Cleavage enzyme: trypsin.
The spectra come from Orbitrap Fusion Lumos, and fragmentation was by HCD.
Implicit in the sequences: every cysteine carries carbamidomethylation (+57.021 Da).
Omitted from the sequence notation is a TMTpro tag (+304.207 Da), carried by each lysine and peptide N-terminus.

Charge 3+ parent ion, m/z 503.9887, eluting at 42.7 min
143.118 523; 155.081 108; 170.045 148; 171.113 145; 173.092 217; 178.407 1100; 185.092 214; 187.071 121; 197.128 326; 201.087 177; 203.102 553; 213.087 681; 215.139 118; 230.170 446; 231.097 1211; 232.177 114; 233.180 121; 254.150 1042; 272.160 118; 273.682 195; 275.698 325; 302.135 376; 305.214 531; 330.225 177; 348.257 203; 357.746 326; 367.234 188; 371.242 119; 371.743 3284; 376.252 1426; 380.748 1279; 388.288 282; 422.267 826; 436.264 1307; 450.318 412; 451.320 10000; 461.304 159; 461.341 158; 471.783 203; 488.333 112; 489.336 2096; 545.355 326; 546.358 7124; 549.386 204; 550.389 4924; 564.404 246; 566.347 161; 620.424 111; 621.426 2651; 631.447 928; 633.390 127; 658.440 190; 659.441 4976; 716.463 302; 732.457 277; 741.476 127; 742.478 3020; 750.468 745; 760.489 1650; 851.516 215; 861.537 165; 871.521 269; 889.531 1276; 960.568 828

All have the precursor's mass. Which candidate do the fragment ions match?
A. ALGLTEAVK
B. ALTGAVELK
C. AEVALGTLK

Result: A, ALGLTEAVK. The matched b and y ions number 13 for A, 4 for B and 3 for C.

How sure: 99%
Interpreted peaks:
- int LG-CO, 143.118
- int LG, 171.113
- int EA-CO, 173.092
- int LT-H2O, 197.128
- int EA, 201.087
- int TE-CO, 203.102
- int TE-H2O, 213.087
- int LT, 215.139
- int TE, 231.097
- int GLT-H2O, 254.150
- int GLT, 272.160
- y2++, 275.698
- int TEA, 302.135
- cleaved tag, 305.214
- a1, 348.257
- b1, 376.252
- y1, 451.320
- a2, 461.341
- b2, 489.336
- b3, 546.358
- y2, 550.389
- y3, 621.426
- a4, 631.447
- b4, 659.441
- y4-H2O, 732.457
- b5-H2O, 742.478
- y4, 750.468
- b5, 760.489
- y5, 851.516
- a6, 861.537
- b6-H2O, 871.521
- b6, 889.531
- b7, 960.568